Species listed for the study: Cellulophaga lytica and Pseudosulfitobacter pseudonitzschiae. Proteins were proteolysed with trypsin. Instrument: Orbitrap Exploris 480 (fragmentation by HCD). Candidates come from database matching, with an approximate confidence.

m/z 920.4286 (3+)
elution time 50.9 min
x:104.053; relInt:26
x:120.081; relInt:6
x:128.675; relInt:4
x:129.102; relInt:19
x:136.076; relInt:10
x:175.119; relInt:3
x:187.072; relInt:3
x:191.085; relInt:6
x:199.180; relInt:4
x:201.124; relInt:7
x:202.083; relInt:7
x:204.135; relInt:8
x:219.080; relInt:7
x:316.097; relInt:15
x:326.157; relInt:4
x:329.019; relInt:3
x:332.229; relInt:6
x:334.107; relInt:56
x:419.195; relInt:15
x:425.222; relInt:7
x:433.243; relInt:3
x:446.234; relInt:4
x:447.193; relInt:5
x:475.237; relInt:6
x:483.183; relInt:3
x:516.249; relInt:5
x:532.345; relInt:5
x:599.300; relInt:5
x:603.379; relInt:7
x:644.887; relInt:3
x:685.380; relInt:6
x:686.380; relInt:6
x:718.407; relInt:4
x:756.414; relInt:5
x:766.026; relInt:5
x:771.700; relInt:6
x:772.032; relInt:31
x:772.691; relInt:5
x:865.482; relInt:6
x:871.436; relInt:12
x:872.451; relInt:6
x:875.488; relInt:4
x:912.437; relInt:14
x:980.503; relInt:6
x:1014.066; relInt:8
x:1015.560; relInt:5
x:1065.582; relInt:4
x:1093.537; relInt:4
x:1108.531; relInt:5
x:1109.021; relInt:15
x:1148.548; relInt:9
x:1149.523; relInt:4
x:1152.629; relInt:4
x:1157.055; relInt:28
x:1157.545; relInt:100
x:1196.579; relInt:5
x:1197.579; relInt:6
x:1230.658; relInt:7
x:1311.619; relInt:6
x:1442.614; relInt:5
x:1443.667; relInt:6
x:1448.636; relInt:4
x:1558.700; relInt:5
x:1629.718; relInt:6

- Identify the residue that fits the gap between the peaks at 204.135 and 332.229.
  The gap equals 128.094 and corresponds to lysine (K), which has a residue mass of 128.095.

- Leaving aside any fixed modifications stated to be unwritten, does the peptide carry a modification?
  No, there is none to report.

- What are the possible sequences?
  MSDLPPMVFLADMDSEDFDASLKGK (prob. 99%)

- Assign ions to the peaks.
  y_2 = 204.135, y_3 = 332.229, y_5 = 532.345, y_6 = 603.379, y_7 = 718.407, y_8 = 865.482, y_8^2 = 433.243, y_9 = 980.503, y_11 = 1196.579, y_12 = 1311.619, y_20^2 = 1108.531, y_21^2 = 1157.055, b_2 = 219.080, b_3 = 334.107, b_4 = 447.193, b_13 = 1448.636, y_1-18 = 129.102, y_21-17^2 = 1148.548, b_3-18 = 316.097, a_2 = 191.085, a_4 = 419.195, int(PPMV) = 425.222, int(PMVF) = 475.237, imm M = 104.053, imm F = 120.081, y_11 iso1 = 1197.579